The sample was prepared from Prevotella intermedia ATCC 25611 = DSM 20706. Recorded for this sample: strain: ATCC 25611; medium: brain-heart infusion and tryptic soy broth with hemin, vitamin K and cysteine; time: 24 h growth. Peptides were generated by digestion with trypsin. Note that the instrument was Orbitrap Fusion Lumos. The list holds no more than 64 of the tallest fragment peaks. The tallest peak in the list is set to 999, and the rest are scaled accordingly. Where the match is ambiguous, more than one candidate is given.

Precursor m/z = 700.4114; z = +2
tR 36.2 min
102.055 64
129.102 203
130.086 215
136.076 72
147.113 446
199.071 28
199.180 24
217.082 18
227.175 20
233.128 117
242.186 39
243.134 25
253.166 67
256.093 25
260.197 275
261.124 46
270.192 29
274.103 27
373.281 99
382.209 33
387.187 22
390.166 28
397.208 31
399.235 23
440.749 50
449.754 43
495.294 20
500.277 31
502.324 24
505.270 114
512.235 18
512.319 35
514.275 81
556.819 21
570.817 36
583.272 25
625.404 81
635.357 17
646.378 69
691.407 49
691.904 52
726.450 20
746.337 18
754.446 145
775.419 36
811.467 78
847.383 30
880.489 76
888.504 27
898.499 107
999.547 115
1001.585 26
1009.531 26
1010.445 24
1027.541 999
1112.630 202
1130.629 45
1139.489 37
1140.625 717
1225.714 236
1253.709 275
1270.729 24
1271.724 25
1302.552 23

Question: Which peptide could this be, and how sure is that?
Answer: IRELLEGSELIK
Estimated probability: 0.99

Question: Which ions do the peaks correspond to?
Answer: y(1) +K = 147.113, y(2) +I = 260.197, y(3) +L = 373.281, y(4) +E = 502.324, y(6) +GS = 646.378, y(7) +E = 775.419, y(8) +L = 888.504, y(9) +L = 1001.585, y(10) +E = 1130.629, b(2) +IR = 270.192, b(3) +E = 399.235, b(4) +L = 512.319, b(5) +L = 625.404, b(6) +E = 754.446, b(7) +G = 811.467, b(8) +S = 898.499, b(8)^2 = 449.754, b(9) +E = 1027.541, b(9)^2 = 514.275, b(10) +L = 1140.625, b(10)^2 = 570.817, b(11) +I = 1253.709, y(1)-H2O = 129.102, y(1)-NH3 = 130.086, y(2)-H2O = 242.186, y(10)-H2O = 1112.630, y(10)-H2O^2 = 556.819, y(11)-NH3^2 = 635.357, b(2)-NH3 = 253.166, b(3)-NH3 = 382.209, b(4)-NH3 = 495.294, b(8)-H2O = 880.489, b(8)-H2O^2 = 440.749, b(9)-H2O = 1009.531, b(9)-H2O^2 = 505.270, a(6) = 726.450, a(9) = 999.547, a(11) = 1225.714, prec-H2O^2 = 691.407, prec-NH3^2 = 691.904, int SE-H2O = 199.071, int LL-CO = 199.180, int SE = 217.082, int LL = 227.175, int EL = 243.134, int EGS-H2O = 256.093, int EGS = 274.103, int LEGS = 387.187, imm. E = 102.055

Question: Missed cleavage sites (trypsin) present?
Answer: The peptide has 1, after R2.

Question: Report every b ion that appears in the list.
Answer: b2, b3, b4, b5, b6, b7, b8, b9, b10 and b11.

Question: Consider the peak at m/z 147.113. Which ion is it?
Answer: m/z 147.113 is y(1): the last residue (K), charge 1+.

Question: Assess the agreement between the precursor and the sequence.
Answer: We calculate m/z 700.4114, so the error is 0.0 ppm.